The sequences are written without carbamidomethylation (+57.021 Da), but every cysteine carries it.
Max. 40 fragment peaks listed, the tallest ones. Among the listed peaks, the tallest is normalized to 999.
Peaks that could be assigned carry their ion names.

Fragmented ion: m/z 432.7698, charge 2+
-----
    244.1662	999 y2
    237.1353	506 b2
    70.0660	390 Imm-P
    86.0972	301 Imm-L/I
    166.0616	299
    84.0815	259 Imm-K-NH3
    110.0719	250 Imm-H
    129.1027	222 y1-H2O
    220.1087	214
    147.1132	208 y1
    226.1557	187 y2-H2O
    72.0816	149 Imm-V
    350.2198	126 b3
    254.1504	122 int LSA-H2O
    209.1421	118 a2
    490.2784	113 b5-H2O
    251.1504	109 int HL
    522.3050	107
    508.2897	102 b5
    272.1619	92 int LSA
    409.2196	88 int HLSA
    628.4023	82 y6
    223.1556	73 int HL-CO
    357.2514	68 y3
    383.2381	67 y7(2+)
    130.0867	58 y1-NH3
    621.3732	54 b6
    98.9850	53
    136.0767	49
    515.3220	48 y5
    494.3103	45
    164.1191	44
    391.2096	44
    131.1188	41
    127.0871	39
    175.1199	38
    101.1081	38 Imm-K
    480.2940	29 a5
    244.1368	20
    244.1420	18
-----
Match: VHLSAIPK
Conf.: 99%
Modified residues: none
Calculated monoisotopic mass: 863.5229 Da
Mass error: +2.5 ppm
Share of listed intensity explained: 83%
Backbone bonds with an ion: 6 of 7
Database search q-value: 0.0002
Source protein: Glutamate decarboxylase (SMACR_12755, A0A8S8ZNC3)
Location: 2-9
Precursor neutral mass: 863.525 Da
Residues the ladder does not order: S4-A5

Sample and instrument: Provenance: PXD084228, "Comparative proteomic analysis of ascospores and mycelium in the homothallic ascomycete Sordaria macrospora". The sample originates from Sordaria macrospora. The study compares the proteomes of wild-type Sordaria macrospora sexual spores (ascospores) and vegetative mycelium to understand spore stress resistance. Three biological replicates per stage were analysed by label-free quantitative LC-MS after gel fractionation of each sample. Sample conditions: genotype: wild type; medium: SWG medium. Digested with trypsin. Recorded with HCD fragmentation (instrument: Q Exactive HF).